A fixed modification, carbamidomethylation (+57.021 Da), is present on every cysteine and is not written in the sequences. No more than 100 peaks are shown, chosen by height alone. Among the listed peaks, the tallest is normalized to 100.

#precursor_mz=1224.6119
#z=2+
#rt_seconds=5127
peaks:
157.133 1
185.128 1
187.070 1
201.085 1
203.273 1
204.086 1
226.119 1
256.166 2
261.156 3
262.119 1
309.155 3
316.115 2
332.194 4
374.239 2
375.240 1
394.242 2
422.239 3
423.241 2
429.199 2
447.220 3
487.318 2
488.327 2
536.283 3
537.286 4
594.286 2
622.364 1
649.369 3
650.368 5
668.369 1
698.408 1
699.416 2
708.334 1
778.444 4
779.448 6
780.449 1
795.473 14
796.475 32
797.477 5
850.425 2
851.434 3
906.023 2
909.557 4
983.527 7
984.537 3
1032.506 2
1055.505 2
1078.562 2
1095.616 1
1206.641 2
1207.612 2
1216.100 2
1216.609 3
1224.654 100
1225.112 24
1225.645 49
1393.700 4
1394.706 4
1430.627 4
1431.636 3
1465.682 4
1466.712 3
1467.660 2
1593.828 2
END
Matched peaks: 261.156: y2, 332.194: y3, 447.220: y4, 594.286: y5, 708.334: y6, 1055.505: y9, 1465.682: y13, 1032.506: y19^2+, 185.128: b2, 256.166: b3, 983.527: b10, 1393.700: b14, 1593.828: b16, 157.133: a2, 1216.100: parent-NH3^2+, 984.537: b10 isotope, 1216.609: parent-NH3^2+ isotope, 1394.706: b14 isotope
Best match: LAAEAGNVTRPPTDLSFNFDANK (99%)
Error: +0.5 ppm; Measured neutral mass: 2447.209 Da; Order taken from the database: L1-A2, A5-R10, P11-D14, L15-S16, N22-K23

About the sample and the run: The origin of the sample is Homo sapiens. Proteins were subjected to digestion with trypsin. The spectra were recorded on Orbitrap Fusion Lumos.